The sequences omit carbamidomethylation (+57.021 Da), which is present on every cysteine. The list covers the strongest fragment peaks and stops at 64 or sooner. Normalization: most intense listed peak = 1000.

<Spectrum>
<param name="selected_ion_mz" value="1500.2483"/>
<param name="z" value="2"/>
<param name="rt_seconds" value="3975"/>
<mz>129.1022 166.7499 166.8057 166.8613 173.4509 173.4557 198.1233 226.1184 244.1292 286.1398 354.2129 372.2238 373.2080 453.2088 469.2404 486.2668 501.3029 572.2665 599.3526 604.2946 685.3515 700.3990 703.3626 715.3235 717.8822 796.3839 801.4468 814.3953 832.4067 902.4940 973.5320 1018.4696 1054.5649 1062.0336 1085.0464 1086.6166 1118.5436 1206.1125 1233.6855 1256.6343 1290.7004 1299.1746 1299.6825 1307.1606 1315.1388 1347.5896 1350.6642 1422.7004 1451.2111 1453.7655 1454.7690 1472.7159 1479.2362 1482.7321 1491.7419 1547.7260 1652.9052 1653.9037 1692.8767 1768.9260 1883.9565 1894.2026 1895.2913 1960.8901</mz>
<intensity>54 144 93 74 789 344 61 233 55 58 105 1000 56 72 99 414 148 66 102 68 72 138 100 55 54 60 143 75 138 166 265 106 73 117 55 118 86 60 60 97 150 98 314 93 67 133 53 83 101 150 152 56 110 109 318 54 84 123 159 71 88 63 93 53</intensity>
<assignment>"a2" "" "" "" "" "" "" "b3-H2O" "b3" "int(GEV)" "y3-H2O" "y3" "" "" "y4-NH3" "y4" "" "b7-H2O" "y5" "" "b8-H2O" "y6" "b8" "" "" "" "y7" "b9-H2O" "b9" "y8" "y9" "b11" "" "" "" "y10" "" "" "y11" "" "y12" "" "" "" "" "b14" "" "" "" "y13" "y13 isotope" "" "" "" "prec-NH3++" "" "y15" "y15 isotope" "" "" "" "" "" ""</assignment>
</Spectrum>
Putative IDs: {"VGSGSTTLEGEVDDAKYGFIATTTLNPQK": "almost certain, 99%"}
Mods: none
Precursor mass error: +1.6 ppm
Organism: Sulfurospirillum multivorans
Precursor neutral mass: 2998.482 Da
Stretches of unproven order: V1-S3, G4-L8, G10-E11, V12-D14, A15-K16, P27-K29

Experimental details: Organisms in this study: Sulfurospirillum multivorans and Sulfurospirillum cavolei NBRC 109482. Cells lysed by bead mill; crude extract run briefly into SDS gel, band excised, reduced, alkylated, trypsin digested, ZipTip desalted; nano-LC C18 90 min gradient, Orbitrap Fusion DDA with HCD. Sample details: material: cells; extract: crude extract, short SDS gel cleanup. Digestion was done with trypsin. Fragmentation was carried out by HCD, with Orbitrap Fusion as the instrument.